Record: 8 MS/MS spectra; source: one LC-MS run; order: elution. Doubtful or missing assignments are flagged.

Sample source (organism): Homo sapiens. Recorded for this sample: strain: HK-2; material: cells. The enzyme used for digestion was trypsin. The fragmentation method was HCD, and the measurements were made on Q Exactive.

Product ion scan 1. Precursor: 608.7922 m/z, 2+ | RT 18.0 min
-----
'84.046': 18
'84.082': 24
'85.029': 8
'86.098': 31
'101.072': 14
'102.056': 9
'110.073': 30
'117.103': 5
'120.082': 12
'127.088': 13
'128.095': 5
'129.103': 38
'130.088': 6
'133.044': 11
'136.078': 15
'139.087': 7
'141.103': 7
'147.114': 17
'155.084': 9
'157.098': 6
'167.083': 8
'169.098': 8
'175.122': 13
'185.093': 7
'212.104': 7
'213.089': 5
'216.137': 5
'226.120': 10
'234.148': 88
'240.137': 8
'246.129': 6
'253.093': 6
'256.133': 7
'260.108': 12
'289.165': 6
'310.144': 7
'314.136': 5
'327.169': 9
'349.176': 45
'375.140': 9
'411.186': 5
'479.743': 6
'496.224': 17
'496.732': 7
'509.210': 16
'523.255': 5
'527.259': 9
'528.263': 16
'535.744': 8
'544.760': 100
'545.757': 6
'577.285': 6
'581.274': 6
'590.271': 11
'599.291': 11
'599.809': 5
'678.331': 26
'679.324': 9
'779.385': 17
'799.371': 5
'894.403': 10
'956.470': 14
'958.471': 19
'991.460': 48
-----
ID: AGPPDTPYEGGR
Match confidence: 0.99
Other contenders: none
Theoretical neutral mass: 1215.5520 Da
Intensity explained: 33%
Bond coverage: 9 of 11
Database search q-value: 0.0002
From protein: Ubiquitin-conjugating enzyme E2 K (UBE2K, P61086)
Position in protein: 44-55
Neutral mass: 1215.570 Da
Fragment assignments:
-----
'84.046': 18 <E-H2O immonium>
'84.082': 24 <?>
'85.029': 8 <?>
'86.098': 31 <?>
'101.072': 14 <a2>
'102.056': 9 <E immonium>
'110.073': 30 <?>
'117.103': 5 <?>
'120.082': 12 <?>
'127.088': 13 <?>
'128.095': 5 <?>
'129.103': 38 <?>
'130.088': 6 <?>
'133.044': 11 <?>
'136.078': 15 <Y immonium>
'139.087': 7 <?>
'141.103': 7 <?>
'147.114': 17 <?>
'155.084': 9 <?>
'157.098': 6 <?>
'167.083': 8 <?>
'169.098': 8 <?>
'175.122': 13 <y1>
'185.093': 7 <?>
'212.104': 7 <?>
'213.089': 5 <?>
'216.137': 5 <?>
'226.120': 10 <b3>
'234.148': 88 <?>
'240.137': 8 <?>
'246.129': 6 <?>
'253.093': 6 <?>
'256.133': 7 <?>
'260.108': 12 <?>
'289.165': 6 <y3>
'310.144': 7 <internal PPD>
'314.136': 5 <internal PDT>
'327.169': 9 <?>
'349.176': 45 <?>
'375.140': 9 <?>
'411.186': 5 <?>
'479.743': 6 <?>
'496.224': 17 <?>
'496.732': 7 <?>
'509.210': 16 <?>
'523.255': 5 <?>
'527.259': 9 <?>
'528.263': 16 <?>
'535.744': 8 <?>
'544.760': 100 <y10 2+>
'545.757': 6 <?>
'577.285': 6 <?>
'581.274': 6 <y5>
'590.271': 11 <?>
'599.291': 11 <?>
'599.809': 5 <?>
'678.331': 26 <y6>
'679.324': 9 <?>
'779.385': 17 <y7>
'799.371': 5 <b8>
'894.403': 10 <y8>
'956.470': 14 <?>
'958.471': 19 <?>
'991.460': 48 <y9>
-----

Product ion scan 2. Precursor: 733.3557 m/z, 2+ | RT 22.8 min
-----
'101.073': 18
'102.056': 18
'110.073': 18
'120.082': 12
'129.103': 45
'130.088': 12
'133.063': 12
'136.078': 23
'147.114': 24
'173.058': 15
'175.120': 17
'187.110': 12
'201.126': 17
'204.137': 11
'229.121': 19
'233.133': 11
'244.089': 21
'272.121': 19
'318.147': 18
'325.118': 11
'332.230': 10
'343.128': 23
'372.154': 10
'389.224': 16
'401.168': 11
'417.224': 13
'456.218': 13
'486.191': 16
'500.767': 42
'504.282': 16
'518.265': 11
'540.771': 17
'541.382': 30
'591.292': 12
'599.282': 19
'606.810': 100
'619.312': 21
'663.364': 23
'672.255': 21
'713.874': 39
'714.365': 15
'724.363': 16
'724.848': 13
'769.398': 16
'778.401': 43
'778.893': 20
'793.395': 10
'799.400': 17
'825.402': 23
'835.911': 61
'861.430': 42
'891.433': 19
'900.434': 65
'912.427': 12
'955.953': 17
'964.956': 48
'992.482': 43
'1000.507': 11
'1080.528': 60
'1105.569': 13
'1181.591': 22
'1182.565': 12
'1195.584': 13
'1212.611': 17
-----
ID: DGSTLMEIDGDKGK
Match confidence: 0.99
Other contenders: none
Theoretical neutral mass: 1464.6766 Da
Intensity explained: 23%
Bond coverage: 9 of 13
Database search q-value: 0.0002
From protein: Actin-like protein 6A (ACTL6A, O96019)
Position in protein: 49-62
Neutral mass: 1464.697 Da
Fragment assignments:
-----
'101.073': 18 <?>
'102.056': 18 <E immonium>
'110.073': 18 <?>
'120.082': 12 <?>
'129.103': 45 <y1-H2O>
'130.088': 12 <y1-NH3>
'133.063': 12 <?>
'136.078': 23 <?>
'147.114': 24 <y1>
'173.058': 15 <b2>
'175.120': 17 <?>
'187.110': 12 <y2-NH3>
'201.126': 17 <?>
'204.137': 11 <y2>
'229.121': 19 <?>
'233.133': 11 <?>
'244.089': 21 <?>
'272.121': 19 <?>
'318.147': 18 <?>
'325.118': 11 <?>
'332.230': 10 <y3>
'343.128': 23 <b4-H2O>
'372.154': 10 <?>
'389.224': 16 <?>
'401.168': 11 <?>
'417.224': 13 <?>
'456.218': 13 <b5-H2O>
'486.191': 16 <?>
'500.767': 42 <?>
'504.282': 16 <y5>
'518.265': 11 <?>
'540.771': 17 <?>
'541.382': 30 <?>
'591.292': 12 <?>
'599.282': 19 <?>
'606.810': 100 <?>
'619.312': 21 <y6>
'663.364': 23 <?>
'672.255': 21 <?>
'713.874': 39 <?>
'714.365': 15 <?>
'724.363': 16 <?>
'724.848': 13 <prec-NH3 2+>
'769.398': 16 <?>
'778.401': 43 <?>
'778.893': 20 <?>
'793.395': 10 <?>
'799.400': 17 <?>
'825.402': 23 <?>
'835.911': 61 <?>
'861.430': 42 <y8>
'891.433': 19 <?>
'900.434': 65 <?>
'912.427': 12 <?>
'955.953': 17 <?>
'964.956': 48 <?>
'992.482': 43 <y9>
'1000.507': 11 <?>
'1080.528': 60 <?>
'1105.569': 13 <y10>
'1181.591': 22 <?>
'1182.565': 12 <?>
'1195.584': 13 <?>
'1212.611': 17 <?>
-----

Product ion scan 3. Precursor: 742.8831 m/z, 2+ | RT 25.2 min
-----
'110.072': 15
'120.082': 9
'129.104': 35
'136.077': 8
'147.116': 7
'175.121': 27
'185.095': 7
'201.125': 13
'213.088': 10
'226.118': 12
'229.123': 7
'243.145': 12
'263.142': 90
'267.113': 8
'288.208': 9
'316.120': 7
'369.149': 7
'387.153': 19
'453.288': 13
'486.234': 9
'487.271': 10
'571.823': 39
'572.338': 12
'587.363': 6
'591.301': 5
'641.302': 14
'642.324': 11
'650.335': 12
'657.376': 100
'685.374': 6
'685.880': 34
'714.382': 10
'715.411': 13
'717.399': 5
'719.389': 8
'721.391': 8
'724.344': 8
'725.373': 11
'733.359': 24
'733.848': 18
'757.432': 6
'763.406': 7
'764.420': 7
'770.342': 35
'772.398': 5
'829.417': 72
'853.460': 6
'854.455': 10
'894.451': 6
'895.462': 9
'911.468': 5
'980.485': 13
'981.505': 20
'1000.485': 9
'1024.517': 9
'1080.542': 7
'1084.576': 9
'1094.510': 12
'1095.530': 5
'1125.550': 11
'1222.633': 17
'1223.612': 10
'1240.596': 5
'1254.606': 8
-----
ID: DSTTVHEPINKPF
Match confidence: 0.75
Other contenders: none
Neutral mass: 1483.752 Da
Fragment assignments:
-----
'110.072': 15 <H immonium>
'120.082': 9 <F immonium>
'129.104': 35 <?>
'136.077': 8 <?>
'147.116': 7 <?>
'175.121': 27 <?>
'185.095': 7 <?>
'201.125': 13 <?>
'213.088': 10 <?>
'226.118': 12 <?>
'229.123': 7 <?>
'243.145': 12 <?>
'263.142': 90 <y2>
'267.113': 8 <?>
'288.208': 9 <?>
'316.120': 7 <?>
'369.149': 7 <?>
'387.153': 19 <b4-H2O>
'453.288': 13 <internal PINK>
'486.234': 9 <?>
'487.271': 10 <y4-H2O>
'571.823': 39 <?>
'572.338': 12 <?>
'587.363': 6 <?>
'591.301': 5 <?>
'641.302': 14 <b6>
'642.324': 11 <?>
'650.335': 12 <?>
'657.376': 100 <?>
'685.374': 6 <y12 2+>
'685.880': 34 <?>
'714.382': 10 <?>
'715.411': 13 <y6>
'717.399': 5 <?>
'719.389': 8 <?>
'721.391': 8 <?>
'724.344': 8 <?>
'725.373': 11 <?>
'733.359': 24 <?>
'733.848': 18 <?>
'757.432': 6 <?>
'763.406': 7 <?>
'764.420': 7 <?>
'770.342': 35 <b7>
'772.398': 5 <?>
'829.417': 72 <?>
'853.460': 6 <?>
'854.455': 10 <?>
'894.451': 6 <?>
'895.462': 9 <?>
'911.468': 5 <?>
'980.485': 13 <b9>
'981.505': 20 <y8>
'1000.485': 9 <?>
'1024.517': 9 <?>
'1080.542': 7 <?>
'1084.576': 9 <?>
'1094.510': 12 <b10>
'1095.530': 5 <?>
'1125.550': 11 <?>
'1222.633': 17 <b11>
'1223.612': 10 <?>
'1240.596': 5 <?>
'1254.606': 8 <?>
-----

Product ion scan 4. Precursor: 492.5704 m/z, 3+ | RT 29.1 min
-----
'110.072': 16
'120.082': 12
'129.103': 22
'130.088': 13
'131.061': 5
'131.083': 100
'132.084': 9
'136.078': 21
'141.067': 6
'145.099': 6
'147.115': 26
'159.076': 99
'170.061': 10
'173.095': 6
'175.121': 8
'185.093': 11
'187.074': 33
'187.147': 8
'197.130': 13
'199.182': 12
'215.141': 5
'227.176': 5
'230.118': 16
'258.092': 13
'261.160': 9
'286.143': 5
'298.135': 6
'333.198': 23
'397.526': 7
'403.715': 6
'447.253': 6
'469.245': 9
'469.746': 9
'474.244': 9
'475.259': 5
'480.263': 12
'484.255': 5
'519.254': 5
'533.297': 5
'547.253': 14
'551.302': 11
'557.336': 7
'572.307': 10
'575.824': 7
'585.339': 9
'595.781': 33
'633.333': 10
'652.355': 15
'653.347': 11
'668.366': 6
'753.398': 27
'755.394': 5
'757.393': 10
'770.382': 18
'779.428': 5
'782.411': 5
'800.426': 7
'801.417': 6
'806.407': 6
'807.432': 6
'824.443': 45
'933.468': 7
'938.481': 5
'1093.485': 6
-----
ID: DAVPC(+57.02)YHWSVGGK
Match confidence: 0.99
Other contenders: none
Theoretical neutral mass: 1474.6663 Da
Intensity explained: 51%
Bond coverage: 8 of 12
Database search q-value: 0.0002
From protein: Monofunctional C1-tetrahydrofolate synthase, mitochondrial (MTHFD1L, Q6UB35)
Position in protein: 824-836
Neutral mass: 1474.689 Da
Fragment assignments:
-----
'110.072': 16 <H immonium>
'120.082': 12 <?>
'129.103': 22 <y1-H2O>
'130.088': 13 <y1-NH3>
'131.061': 5 <?>
'131.083': 100 <y3 2+>
'132.084': 9 <?>
'136.078': 21 <Y immonium>
'141.067': 6 <?>
'145.099': 6 <?>
'147.115': 26 <y1>
'159.076': 99 <a2>
'170.061': 10 <?>
'173.095': 6 <?>
'175.121': 8 <?>
'185.093': 11 <?>
'187.074': 33 <b2>
'187.147': 8 <?>
'197.130': 13 <internal VP>
'199.182': 12 <?>
'215.141': 5 <?>
'227.176': 5 <?>
'230.118': 16 <?>
'258.092': 13 <internal PC(+57.02)>
'261.160': 9 <y3>
'286.143': 5 <b3>
'298.135': 6 <?>
'333.198': 23 <?>
'397.526': 7 <y10 3+>
'403.715': 6 <?>
'447.253': 6 <y5>
'469.245': 9 <?>
'469.746': 9 <?>
'474.244': 9 <?>
'475.259': 5 <?>
'480.263': 12 <?>
'484.255': 5 <?>
'519.254': 5 <?>
'533.297': 5 <?>
'547.253': 14 <y9 2+>
'551.302': 11 <?>
'557.336': 7 <?>
'572.307': 10 <?>
'575.824': 7 <?>
'585.339': 9 <?>
'595.781': 33 <y10 2+>
'633.333': 10 <y6>
'652.355': 15 <?>
'653.347': 11 <?>
'668.366': 6 <?>
'753.398': 27 <?>
'755.394': 5 <?>
'757.393': 10 <?>
'770.382': 18 <?>
'779.428': 5 <?>
'782.411': 5 <?>
'800.426': 7 <?>
'801.417': 6 <?>
'806.407': 6 <?>
'807.432': 6 <?>
'824.443': 45 <?>
'933.468': 7 <y8>
'938.481': 5 <?>
'1093.485': 6 <y9>
-----

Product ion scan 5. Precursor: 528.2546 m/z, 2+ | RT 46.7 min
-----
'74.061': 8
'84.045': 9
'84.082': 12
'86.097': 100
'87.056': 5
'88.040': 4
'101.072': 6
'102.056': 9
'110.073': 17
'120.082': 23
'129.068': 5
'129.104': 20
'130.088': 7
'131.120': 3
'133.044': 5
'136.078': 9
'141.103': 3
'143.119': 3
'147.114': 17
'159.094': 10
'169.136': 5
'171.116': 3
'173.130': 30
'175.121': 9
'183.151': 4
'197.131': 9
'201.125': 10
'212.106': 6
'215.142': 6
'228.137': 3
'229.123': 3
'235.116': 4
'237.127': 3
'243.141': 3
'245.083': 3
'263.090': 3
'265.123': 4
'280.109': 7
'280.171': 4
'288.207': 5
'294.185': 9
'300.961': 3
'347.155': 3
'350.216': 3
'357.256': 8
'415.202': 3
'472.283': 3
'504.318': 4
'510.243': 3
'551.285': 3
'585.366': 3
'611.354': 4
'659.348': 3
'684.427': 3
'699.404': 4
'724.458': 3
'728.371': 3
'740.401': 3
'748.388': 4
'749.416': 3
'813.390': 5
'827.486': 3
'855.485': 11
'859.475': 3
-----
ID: C(+57.02)FDEPLFK
Match confidence: 0.50
Other contenders: none
Neutral mass: 1054.495 Da
Fragment assignments:
-----
'74.061': 8 <?>
'84.045': 9 <E-H2O immonium>
'84.082': 12 <K-NH3 immonium>
'86.097': 100 <L/I immonium>
'87.056': 5 <?>
'88.040': 4 <D immonium>
'101.072': 6 <?>
'102.056': 9 <E immonium>
'110.073': 17 <?>
'120.082': 23 <F immonium>
'129.068': 5 <?>
'129.104': 20 <y1-H2O>
'130.088': 7 <y1-NH3>
'131.120': 3 <?>
'133.044': 5 <a1>
'136.078': 9 <?>
'141.103': 3 <?>
'143.119': 3 <?>
'147.114': 17 <y1>
'159.094': 10 <?>
'169.136': 5 <?>
'171.116': 3 <?>
'173.130': 30 <?>
'175.121': 9 <?>
'183.151': 4 <?>
'197.131': 9 <?>
'201.125': 10 <?>
'212.106': 6 <?>
'215.142': 6 <?>
'228.137': 3 <?>
'229.123': 3 <?>
'235.116': 4 <?>
'237.127': 3 <?>
'243.141': 3 <?>
'245.083': 3 <?>
'263.090': 3 <?>
'265.123': 4 <?>
'280.109': 7 <a2>
'280.171': 4 <?>
'288.207': 5 <?>
'294.185': 9 <y2>
'300.961': 3 <?>
'347.155': 3 <?>
'350.216': 3 <?>
'357.256': 8 <?>
'415.202': 3 <?>
'472.283': 3 <?>
'504.318': 4 <y4>
'510.243': 3 <?>
'551.285': 3 <?>
'585.366': 3 <?>
'611.354': 4 <?>
'659.348': 3 <?>
'684.427': 3 <?>
'699.404': 4 <?>
'724.458': 3 <?>
'728.371': 3 <?>
'740.401': 3 <?>
'748.388': 4 <y6>
'749.416': 3 <?>
'813.390': 5 <?>
'827.486': 3 <?>
'855.485': 11 <?>
'859.475': 3 <?>
-----

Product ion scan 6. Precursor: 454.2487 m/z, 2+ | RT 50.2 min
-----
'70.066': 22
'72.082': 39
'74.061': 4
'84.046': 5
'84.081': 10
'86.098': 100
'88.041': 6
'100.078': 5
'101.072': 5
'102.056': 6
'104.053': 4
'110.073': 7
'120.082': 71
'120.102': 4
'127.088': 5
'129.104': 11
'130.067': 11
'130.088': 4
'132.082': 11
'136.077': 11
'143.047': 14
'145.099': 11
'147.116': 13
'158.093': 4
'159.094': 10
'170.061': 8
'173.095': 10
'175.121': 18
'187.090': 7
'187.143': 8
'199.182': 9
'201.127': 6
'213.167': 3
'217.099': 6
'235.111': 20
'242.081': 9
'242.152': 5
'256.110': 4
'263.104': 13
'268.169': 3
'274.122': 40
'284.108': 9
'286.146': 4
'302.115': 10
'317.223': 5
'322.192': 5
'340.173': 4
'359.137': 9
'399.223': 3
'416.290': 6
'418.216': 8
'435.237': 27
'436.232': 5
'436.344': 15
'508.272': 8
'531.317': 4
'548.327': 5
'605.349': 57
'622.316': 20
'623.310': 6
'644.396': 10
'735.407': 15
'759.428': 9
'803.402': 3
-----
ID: ATLNWFR
Match confidence: 0.80
Other contenders: none
Neutral mass: 906.483 Da
Fragment assignments:
-----
'70.066': 22 <?>
'72.082': 39 <?>
'74.061': 4 <T immonium>
'84.046': 5 <?>
'84.081': 10 <?>
'86.098': 100 <L/I immonium>
'88.041': 6 <?>
'100.078': 5 <?>
'101.072': 5 <?>
'102.056': 6 <?>
'104.053': 4 <?>
'110.073': 7 <?>
'120.082': 71 <F immonium>
'120.102': 4 <?>
'127.088': 5 <?>
'129.104': 11 <?>
'130.067': 11 <?>
'130.088': 4 <?>
'132.082': 11 <?>
'136.077': 11 <?>
'143.047': 14 <?>
'145.099': 11 <a2>
'147.116': 13 <?>
'158.093': 4 <y1-NH3>
'159.094': 10 <W immonium>
'170.061': 8 <?>
'173.095': 10 <b2>
'175.121': 18 <y1>
'187.090': 7 <?>
'187.143': 8 <?>
'199.182': 9 <?>
'201.127': 6 <?>
'213.167': 3 <?>
'217.099': 6 <?>
'235.111': 20 <?>
'242.081': 9 <?>
'242.152': 5 <?>
'256.110': 4 <?>
'263.104': 13 <?>
'268.169': 3 <b3-H2O>
'274.122': 40 <?>
'284.108': 9 <?>
'286.146': 4 <?>
'302.115': 10 <?>
'317.223': 5 <?>
'322.192': 5 <y2>
'340.173': 4 <?>
'359.137': 9 <?>
'399.223': 3 <?>
'416.290': 6 <?>
'418.216': 8 <?>
'435.237': 27 <?>
'436.232': 5 <?>
'436.344': 15 <?>
'508.272': 8 <y3>
'531.317': 4 <?>
'548.327': 5 <?>
'605.349': 57 <?>
'622.316': 20 <y4>
'623.310': 6 <?>
'644.396': 10 <?>
'735.407': 15 <y5>
'759.428': 9 <?>
'803.402': 3 <?>
-----

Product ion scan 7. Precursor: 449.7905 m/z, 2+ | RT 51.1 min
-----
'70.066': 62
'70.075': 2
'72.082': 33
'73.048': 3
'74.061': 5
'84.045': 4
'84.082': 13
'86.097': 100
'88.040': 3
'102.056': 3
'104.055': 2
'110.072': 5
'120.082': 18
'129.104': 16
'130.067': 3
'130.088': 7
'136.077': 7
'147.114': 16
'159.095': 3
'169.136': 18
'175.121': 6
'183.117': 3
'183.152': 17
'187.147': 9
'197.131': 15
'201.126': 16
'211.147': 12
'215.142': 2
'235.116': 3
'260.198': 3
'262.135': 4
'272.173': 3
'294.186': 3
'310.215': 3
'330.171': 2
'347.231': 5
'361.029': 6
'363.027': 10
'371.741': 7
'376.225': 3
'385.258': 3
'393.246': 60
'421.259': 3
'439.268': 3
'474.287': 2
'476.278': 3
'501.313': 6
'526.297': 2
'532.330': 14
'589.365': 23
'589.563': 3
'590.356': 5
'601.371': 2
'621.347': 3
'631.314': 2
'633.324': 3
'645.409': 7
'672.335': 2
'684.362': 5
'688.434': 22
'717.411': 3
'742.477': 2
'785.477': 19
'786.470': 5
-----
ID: LPVLESLK
Match confidence: 0.99
Other contenders: none
Theoretical neutral mass: 897.5535 Da
Intensity explained: 72%
Bond coverage: 7 of 7
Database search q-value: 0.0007
From protein: Apolipoprotein A-I (APOA1, P15497)
Position in protein: 241-248
Neutral mass: 897.566 Da
Fragment assignments:
-----
'70.066': 62 <P immonium>
'70.075': 2 <?>
'72.082': 33 <V immonium>
'73.048': 3 <?>
'74.061': 5 <?>
'84.045': 4 <E-H2O immonium>
'84.082': 13 <K-NH3 immonium>
'86.097': 100 <L/I immonium>
'88.040': 3 <?>
'102.056': 3 <E immonium>
'104.055': 2 <?>
'110.072': 5 <?>
'120.082': 18 <?>
'129.104': 16 <y1-H2O>
'130.067': 3 <?>
'130.088': 7 <y1-NH3>
'136.077': 7 <?>
'147.114': 16 <y1>
'159.095': 3 <?>
'169.136': 18 <internal PV-CO>
'175.121': 6 <?>
'183.117': 3 <?>
'183.152': 17 <a2>
'187.147': 9 <?>
'197.131': 15 <internal PV>
'201.126': 16 <internal SL>
'211.147': 12 <b2>
'215.142': 2 <?>
'235.116': 3 <?>
'260.198': 3 <y2>
'262.135': 4 <?>
'272.173': 3 <?>
'294.186': 3 <?>
'310.215': 3 <b3>
'330.171': 2 <internal LES>
'347.231': 5 <y3>
'361.029': 6 <?>
'363.027': 10 <?>
'371.741': 7 <?>
'376.225': 3 <?>
'385.258': 3 <?>
'393.246': 60 <y7 2+>
'421.259': 3 <?>
'439.268': 3 <?>
'474.287': 2 <?>
'476.278': 3 <y4>
'501.313': 6 <?>
'526.297': 2 <internal PVLES>
'532.330': 14 <?>
'589.365': 23 <y5>
'589.563': 3 <?>
'590.356': 5 <?>
'601.371': 2 <?>
'621.347': 3 <?>
'631.314': 2 <?>
'633.324': 3 <?>
'645.409': 7 <?>
'672.335': 2 <?>
'684.362': 5 <?>
'688.434': 22 <y6>
'717.411': 3 <?>
'742.477': 2 <?>
'785.477': 19 <y7>
'786.470': 5 <?>
-----

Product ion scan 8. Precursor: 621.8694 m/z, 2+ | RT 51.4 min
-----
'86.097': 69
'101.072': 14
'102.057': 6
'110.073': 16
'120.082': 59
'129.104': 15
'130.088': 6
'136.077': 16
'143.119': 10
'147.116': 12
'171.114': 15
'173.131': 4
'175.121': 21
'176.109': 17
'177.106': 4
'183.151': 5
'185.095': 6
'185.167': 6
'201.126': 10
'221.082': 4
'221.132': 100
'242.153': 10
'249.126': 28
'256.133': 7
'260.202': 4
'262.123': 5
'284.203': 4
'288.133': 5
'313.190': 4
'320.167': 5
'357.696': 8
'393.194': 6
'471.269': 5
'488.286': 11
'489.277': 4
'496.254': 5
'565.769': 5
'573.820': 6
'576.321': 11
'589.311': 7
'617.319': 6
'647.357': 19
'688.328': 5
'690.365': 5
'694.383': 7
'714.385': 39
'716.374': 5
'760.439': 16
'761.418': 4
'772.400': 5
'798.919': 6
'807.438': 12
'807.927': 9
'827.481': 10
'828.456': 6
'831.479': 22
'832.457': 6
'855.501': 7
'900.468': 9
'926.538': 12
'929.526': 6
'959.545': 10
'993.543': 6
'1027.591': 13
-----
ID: AVLQALASTVNR
Match confidence: 0.99
Other contenders: none
Theoretical neutral mass: 1241.7092 Da
Intensity explained: 29%
Bond coverage: 9 of 11
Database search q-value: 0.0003
From protein: Small ribosomal subunit protein mS39 (PTCD3, Q96EY7)
Position in protein: 69-80
Neutral mass: 1241.724 Da
Fragment assignments:
-----
'86.097': 69 <L/I immonium>
'101.072': 14 <Q immonium>
'102.057': 6 <?>
'110.073': 16 <?>
'120.082': 59 <?>
'129.104': 15 <?>
'130.088': 6 <?>
'136.077': 16 <?>
'143.119': 10 <a2>
'147.116': 12 <?>
'171.114': 15 <b2>
'173.131': 4 <?>
'175.121': 21 <y1>
'176.109': 17 <?>
'177.106': 4 <?>
'183.151': 5 <?>
'185.095': 6 <?>
'185.167': 6 <?>
'201.126': 10 <?>
'221.082': 4 <?>
'221.132': 100 <?>
'242.153': 10 <?>
'249.126': 28 <?>
'256.133': 7 <?>
'260.202': 4 <?>
'262.123': 5 <?>
'284.203': 4 <b3>
'288.133': 5 <?>
'313.190': 4 <internal LQA>
'320.167': 5 <?>
'357.696': 8 <?>
'393.194': 6 <?>
'471.269': 5 <y4-H2O>
'488.286': 11 <?>
'489.277': 4 <y4>
'496.254': 5 <?>
'565.769': 5 <?>
'573.820': 6 <?>
'576.321': 11 <y5>
'589.311': 7 <?>
'617.319': 6 <?>
'647.357': 19 <y6>
'688.328': 5 <?>
'690.365': 5 <?>
'694.383': 7 <?>
'714.385': 39 <?>
'716.374': 5 <?>
'760.439': 16 <y7>
'761.418': 4 <?>
'772.400': 5 <?>
'798.919': 6 <?>
'807.438': 12 <?>
'807.927': 9 <?>
'827.481': 10 <?>
'828.456': 6 <?>
'831.479': 22 <y8>
'832.457': 6 <?>
'855.501': 7 <b9>
'900.468': 9 <?>
'926.538': 12 <?>
'929.526': 6 <?>
'959.545': 10 <y9>
'993.543': 6 <?>
'1027.591': 13 <?>
-----